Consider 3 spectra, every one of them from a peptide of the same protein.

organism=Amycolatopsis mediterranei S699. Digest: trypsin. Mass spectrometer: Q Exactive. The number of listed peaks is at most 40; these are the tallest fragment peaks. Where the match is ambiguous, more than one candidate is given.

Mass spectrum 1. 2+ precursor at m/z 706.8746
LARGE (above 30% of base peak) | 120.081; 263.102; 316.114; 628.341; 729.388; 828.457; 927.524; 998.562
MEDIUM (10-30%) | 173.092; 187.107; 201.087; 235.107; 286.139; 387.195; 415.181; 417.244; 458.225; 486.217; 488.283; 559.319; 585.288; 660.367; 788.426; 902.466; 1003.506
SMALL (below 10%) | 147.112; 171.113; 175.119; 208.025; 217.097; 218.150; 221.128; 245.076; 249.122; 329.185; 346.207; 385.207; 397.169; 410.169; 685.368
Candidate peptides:
1. AEDVAVVTPEQVR (confidence 99%)
Ion assignments:
internal VA: 171.113
a2: 173.092
y1: 175.119
b2: 201.087
internal ED: 245.076
internal DVA: 286.139
b3: 316.114
internal DVAV: 385.207
b4-H2O: 397.169
b4: 415.181
a5: 458.225
b5: 486.217
b6: 585.288
y5: 628.341
y6: 729.388
y7: 828.457
y8: 927.524
y9: 998.562
Looks chimeric with: FDFTNQTAAAQAK [z=2] - y1 147.112, y2 218.150, b2 263.102, y3 346.207, b3 410.169, y4 417.244, y5 488.283, y6 559.319, y7 660.367, y8 788.426, y9 902.466

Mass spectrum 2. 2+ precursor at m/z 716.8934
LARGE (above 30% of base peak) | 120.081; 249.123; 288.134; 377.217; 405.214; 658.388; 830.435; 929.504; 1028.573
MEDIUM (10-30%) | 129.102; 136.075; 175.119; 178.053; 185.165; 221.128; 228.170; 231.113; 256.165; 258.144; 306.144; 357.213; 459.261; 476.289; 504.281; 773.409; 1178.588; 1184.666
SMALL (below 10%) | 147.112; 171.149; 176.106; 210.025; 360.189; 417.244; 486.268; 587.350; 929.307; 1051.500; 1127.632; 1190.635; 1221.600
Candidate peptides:
1. FTGVVVGDAAVLER (confidence 99%)
Ion assignments:
imm. F: 120.081
y1: 175.119
a2: 221.128
b2-H2O: 231.113
b2: 249.123
internal GVV: 256.165
internal TGV: 258.144
b3-H2O: 288.134
b3: 306.144
internal TGVV: 357.213
a4: 377.217
b4: 405.214
y3: 417.244
a5: 476.289
b5-H2O: 486.268
b5: 504.281
y5: 587.350
y6: 658.388
y7: 773.409
y8: 830.435
y9: 929.504
y10: 1028.573
y11: 1127.632
y12: 1184.666

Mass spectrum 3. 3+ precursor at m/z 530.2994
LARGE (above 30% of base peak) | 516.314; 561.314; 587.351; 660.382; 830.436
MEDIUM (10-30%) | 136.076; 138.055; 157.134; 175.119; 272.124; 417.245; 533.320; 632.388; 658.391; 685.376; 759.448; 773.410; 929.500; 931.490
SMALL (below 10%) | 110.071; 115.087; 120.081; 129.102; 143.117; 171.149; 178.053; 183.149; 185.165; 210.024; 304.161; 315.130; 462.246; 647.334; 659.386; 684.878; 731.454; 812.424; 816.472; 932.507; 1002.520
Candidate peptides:
1. RFTGVVVGDAAVLER (confidence 99%)
Ion assignments:
imm. F: 120.081
y1: 175.119
internal VGD: 272.124
y2: 304.161
internal GDAA: 315.130
y3: 417.245
b4: 462.246
y4: 516.314
a5: 533.320
b5: 561.314
y5: 587.351
a6: 632.388
y6: 658.391
b6: 660.382
a7: 731.454
b7: 759.448
y7: 773.410
y8-H2O: 812.424
b8: 816.472
y8: 830.436
y9: 929.500
b9: 931.490

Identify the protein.
Peptidase M16 (RAM_05845, A0A9R0NSA7).

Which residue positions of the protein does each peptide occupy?
AEDVAVVTPEQVR (191-203), RFTGVVVGDAAVLER (431-445), FTGVVVGDAAVLER (432-445).

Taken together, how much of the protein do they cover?
The protein has 459 residues and they cover 28 of them (6%).